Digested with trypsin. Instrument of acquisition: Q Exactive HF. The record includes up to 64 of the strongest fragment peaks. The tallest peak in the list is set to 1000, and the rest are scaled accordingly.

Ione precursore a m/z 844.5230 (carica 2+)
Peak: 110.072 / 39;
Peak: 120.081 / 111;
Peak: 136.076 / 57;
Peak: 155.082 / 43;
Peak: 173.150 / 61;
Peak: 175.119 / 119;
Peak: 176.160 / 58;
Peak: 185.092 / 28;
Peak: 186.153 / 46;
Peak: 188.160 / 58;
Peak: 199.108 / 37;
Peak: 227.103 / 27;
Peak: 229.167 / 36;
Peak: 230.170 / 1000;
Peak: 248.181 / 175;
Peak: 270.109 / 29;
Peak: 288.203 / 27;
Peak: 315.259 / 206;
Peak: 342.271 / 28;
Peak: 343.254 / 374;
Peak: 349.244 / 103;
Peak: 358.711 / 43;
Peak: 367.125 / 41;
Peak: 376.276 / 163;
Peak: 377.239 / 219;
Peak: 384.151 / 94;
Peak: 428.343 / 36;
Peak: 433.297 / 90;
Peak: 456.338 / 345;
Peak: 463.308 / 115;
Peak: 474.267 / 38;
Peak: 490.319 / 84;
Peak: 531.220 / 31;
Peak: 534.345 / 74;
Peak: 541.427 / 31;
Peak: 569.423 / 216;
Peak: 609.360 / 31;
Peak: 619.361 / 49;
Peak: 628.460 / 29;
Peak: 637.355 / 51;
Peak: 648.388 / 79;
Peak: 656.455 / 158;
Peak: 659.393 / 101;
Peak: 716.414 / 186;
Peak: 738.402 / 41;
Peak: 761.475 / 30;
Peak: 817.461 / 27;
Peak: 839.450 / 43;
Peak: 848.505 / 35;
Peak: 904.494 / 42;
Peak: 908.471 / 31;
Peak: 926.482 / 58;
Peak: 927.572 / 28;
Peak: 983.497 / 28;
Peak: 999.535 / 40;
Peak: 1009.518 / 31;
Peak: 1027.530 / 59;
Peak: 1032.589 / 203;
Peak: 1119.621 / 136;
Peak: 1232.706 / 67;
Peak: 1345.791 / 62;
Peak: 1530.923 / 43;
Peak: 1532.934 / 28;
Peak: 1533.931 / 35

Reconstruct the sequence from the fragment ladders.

The precursor at m/z 844.5230, charge 2+, has a neutral mass of 1687.031 Da.

y series from the C-terminal end, starting value H2O + H+ (19.018):
y1 376.276: +357.258 = K(+229.16)
y2 463.308: +87.032 = S
y3 534.345: +71.037 = A
y4 648.388: +114.043 = N
y5 761.475: +113.087 = L/I
y6 848.505: +87.030 = S
y8 1032.589: +184.084 = a gap that fits P + S (order open)
y9 1119.621: +87.032 = S
y10 1232.706: +113.085 = L/I
y11 1345.791: +113.085 = L/I
Step from the final y ion to the whole peptide (MH+): 342.25 = L/I with the terminal +229.16

b series, N-terminal end first, starting from the mass of a proton (1.007):
b1 343.254: +342.247 = L/I with the terminal +229.16
b2 456.338: +113.084 = L/I
b3 569.423: +113.085 = L/I
b4 656.455: +87.032 = S
b? 927.572: +271.117 = a gap that fits D + R (order open)

These singly charged ions give only part of the sequence: (tmt)-LLLS(184.084 Da)SLNASK(tmt). L is written for L/I.

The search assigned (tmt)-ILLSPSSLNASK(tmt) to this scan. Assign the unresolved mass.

184.084 = PS (calculated 184.085)
Peptide mass: 1687.029 Da (calculated).

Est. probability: 0.99
Peaks accounted for:
230.17	intact tag
315.26	a1
343.25	b1
376.28	y1
428.34	a2
456.34	b2
463.31	y2
534.35	y3
541.43	a3
569.42	b3
628.46	a4
648.39	y4
656.46	b4
761.48	y5
848.51	y6
927.57	b7
1032.59	y8
1119.62	y9
1232.71	y10
1345.79	y11